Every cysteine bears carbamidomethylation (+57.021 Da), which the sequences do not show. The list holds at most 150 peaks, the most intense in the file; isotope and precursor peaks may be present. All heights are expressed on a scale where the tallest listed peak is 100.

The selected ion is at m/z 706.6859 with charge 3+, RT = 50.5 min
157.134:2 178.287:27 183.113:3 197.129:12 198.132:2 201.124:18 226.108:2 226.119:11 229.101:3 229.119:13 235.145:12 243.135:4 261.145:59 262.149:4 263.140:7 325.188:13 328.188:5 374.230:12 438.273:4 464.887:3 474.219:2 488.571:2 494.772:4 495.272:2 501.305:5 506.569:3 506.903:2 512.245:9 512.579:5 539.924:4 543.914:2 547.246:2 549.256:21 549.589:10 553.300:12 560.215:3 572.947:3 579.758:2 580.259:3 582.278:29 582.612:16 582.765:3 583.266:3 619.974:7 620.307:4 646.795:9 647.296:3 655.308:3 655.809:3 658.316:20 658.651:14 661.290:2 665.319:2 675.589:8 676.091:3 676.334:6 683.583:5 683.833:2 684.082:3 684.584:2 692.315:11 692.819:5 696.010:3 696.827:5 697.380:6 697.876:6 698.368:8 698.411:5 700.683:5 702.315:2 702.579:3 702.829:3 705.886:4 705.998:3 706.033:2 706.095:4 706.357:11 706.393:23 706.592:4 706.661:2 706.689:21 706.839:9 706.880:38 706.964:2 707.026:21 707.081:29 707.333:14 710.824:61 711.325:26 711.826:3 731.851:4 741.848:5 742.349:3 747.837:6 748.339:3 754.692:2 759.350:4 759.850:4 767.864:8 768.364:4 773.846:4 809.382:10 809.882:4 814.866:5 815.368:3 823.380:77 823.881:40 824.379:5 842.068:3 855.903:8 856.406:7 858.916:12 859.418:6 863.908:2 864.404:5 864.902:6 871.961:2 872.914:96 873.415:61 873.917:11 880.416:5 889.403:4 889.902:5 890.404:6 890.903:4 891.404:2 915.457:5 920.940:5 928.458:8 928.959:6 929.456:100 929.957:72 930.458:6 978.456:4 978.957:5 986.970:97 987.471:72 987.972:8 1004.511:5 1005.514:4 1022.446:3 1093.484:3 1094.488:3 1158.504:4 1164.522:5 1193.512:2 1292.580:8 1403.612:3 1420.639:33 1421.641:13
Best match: unassigned

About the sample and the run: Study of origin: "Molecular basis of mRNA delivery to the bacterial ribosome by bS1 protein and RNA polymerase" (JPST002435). Biological source: Escherichia coli. Sample conditions: fraction: peptide SEC fraction 9. The digest was prepared with trypsin. MS/MS on Orbitrap Fusion Lumos, fragmentation by HCD.